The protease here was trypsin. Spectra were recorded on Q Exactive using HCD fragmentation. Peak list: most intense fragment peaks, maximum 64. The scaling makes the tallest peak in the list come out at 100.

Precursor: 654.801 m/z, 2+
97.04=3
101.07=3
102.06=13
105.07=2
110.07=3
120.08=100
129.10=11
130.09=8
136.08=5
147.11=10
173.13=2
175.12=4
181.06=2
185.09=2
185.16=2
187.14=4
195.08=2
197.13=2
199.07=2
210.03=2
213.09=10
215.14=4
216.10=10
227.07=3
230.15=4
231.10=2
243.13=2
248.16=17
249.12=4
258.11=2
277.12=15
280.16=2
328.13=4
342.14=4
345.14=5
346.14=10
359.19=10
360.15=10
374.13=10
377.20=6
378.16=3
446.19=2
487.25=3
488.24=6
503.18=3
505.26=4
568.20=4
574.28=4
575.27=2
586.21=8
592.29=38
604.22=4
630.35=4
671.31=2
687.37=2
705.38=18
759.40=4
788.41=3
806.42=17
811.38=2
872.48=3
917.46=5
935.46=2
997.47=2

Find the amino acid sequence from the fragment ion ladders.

The precursor ion at m/z 654.801 carries charge 2+, so its neutral mass is 1307.587 Da.

y ions in order from the C-terminus, measured from water plus a proton (19.018):
y1 147.11: +128.09 = K
y2 248.16: +101.05 = T
y3 377.20: +129.04 = E
y4 505.26: +128.06 = Q
y5 592.29: +87.03 = S
y6 705.38: +113.09 = L/I
y7 806.42: +101.04 = T
y8 935.46: +129.04 = E
From the last y ion to the intact peptide (MH+): 373.13 = an unread stretch

b series read N-terminus first; origin at a proton (1.007):
b ion 227.07: +226.06 = an unread stretch
b ion 374.13: +147.06 = F
b ion 503.18: +129.05 = E
b ion 604.22: +101.04 = T

The steps fix <gap 226.06>FETLSQETK, where a mass stands for residues that they leave open. Any L could be I.

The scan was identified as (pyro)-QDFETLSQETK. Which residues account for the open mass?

226.06 Da is (pyro)-QD, whose residues add up to 226.059.
Its calculated mass is 1307.588 Da, and the precursor gives 1307.587.

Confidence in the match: 99%
Matched peaks: immonium Q (101.07), immonium E (102.06), immonium F (120.08), y1-H2O (129.10), y1-NH3 (130.09), y1 (147.11), TL-CO internal (187.14), TL-H2O internal (197.13), a2 (199.07), ET-H2O internal (213.09), TL internal (215.14), SQ internal (216.10), b2 (227.07), y2-H2O (230.15), ET internal (231.10), y2 (248.16), FE-CO internal (249.12), QE internal (258.11), FE internal (277.12), SQE internal (345.14), a3 (346.14), y3-H2O (359.19), FET-H2O internal (360.15), b3 (374.13), y3 (377.20), FET internal (378.16), SQET internal (446.19), y4-H2O (487.25), y4-NH3 (488.24), b4 (503.18), y4 (505.26), y5-H2O (574.28), y5-NH3 (575.27), b5-H2O (586.21), y5 (592.29), b5 (604.22), y6-H2O (687.37), y6 (705.38), y7-H2O (788.41), y7 (806.42), y8-H2O (917.46), y8 (935.46)